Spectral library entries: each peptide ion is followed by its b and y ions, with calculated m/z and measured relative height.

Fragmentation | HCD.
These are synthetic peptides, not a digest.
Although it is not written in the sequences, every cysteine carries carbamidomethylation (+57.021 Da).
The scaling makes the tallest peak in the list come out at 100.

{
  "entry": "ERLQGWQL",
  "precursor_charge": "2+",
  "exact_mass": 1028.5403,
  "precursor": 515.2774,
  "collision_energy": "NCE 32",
  "peak_mz": [132.102,260.160,264.150,286.151,292.661,385.701,399.235,449.730,527.294,584.315,770.394,898.453],
  "relInt": [28,12,1,13,1,11,9,9,52,76,100,39],
  "label": ["y1","y2","b4(2+)","b2","b5(2+)","b6(2+)","b3","b7(2+)","b4","b5","b6","b7"]
}

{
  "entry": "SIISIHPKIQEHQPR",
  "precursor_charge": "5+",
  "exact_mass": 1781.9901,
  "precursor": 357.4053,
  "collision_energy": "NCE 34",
  "peak_mz": [136.589,175.119,201.123,269.148,272.172,314.207,378.212,397.699,400.230,423.899,454.241,490.604,514.324,518.288,528.299,537.289,566.815,635.344,666.332,794.390,907.474,1035.569,1132.622],
  "relInt": [4,100,34,12,63,1,7,5,35,27,17,4,6,32,3,43,85,6,25,38,34,7,8],
  "label": ["y2(2+)","y1","b2","y4(2+)","y2","b3","y9(3+)","y6(2+)","y3","y10(3+)","y7(2+)","y12(3+)","b5","y8(2+)","y13(3+)","y4","y9(2+)","y10(2+)","y5","y6","y7","y8","y9"]
}

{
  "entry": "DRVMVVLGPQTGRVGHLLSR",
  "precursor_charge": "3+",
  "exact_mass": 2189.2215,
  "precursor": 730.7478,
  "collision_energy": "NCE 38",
  "peak_mz": [175.119,262.151,272.135,313.193,375.235,407.236,435.747,488.319,502.244,548.323,601.313,625.378,660.878,682.399,689.389,700.381,705.388,745.931,781.468,783.433,795.465,813.465,845.000,851.962,870.487,910.520,960.054,965.046,1008.562],
  "relInt": [100,6,14,4,6,5,3,5,4,3,13,3,5,15,18,24,10,15,13,9,21,11,17,15,21,22,15,8,6],
  "label": ["y1","y2","b2","y5(2+)","y3","b7(2+)","b8(2+)","y4","b4","y10(2+)","b5","y5","y12(2+)","y6","y13(2+)","b6","b13(2+)","y14(2+)","y7","b15(2+)","y15(2+)","b7","y16(2+)","b16(2+)","b8","y17(2+)","y18(2+)","b18(2+)","b19(2+)"]
}

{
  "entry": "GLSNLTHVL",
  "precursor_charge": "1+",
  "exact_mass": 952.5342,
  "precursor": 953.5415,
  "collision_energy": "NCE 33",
  "peak_mz": [171.113,368.229,372.188,469.277,485.272,586.320,723.378,822.447],
  "relInt": [13,100,19,39,18,14,97,87],
  "label": ["b2","y3","b4","y4","b5","b6","b7","b8"]
}